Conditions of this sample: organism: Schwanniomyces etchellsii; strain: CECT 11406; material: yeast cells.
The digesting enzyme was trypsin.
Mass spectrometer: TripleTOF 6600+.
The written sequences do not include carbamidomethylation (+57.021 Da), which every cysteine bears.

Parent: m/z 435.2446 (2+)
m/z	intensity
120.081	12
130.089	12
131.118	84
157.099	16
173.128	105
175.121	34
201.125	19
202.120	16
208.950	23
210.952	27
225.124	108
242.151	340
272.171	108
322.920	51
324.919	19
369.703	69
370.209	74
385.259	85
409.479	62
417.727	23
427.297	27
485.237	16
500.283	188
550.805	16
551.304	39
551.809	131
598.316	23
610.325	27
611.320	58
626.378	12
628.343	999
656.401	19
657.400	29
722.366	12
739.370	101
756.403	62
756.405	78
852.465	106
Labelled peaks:
y1+ +R: 175.121
y2+ +P: 272.171
y3+ +L: 385.259
y4+ +D: 500.283
y5+ +Q: 628.343
y6+ +Q: 756.403
b2+ +LQ: 242.151
b3+ +Q: 370.209
b4+ +D: 485.237
b5+ +L: 598.316
y5-H2O+: 610.325
y5-NH3+: 611.320
y6-NH3+: 739.370
y6-H2O++: 369.703
b2-NH3+: 225.124
Putative peptide: LQQDLPR 99%
Calculated mass: 868.4767 Da
Mass error: -2.3 ppm
Explained intensity: 71%
Neutral mass: 868.475 Da
Order taken from the database: none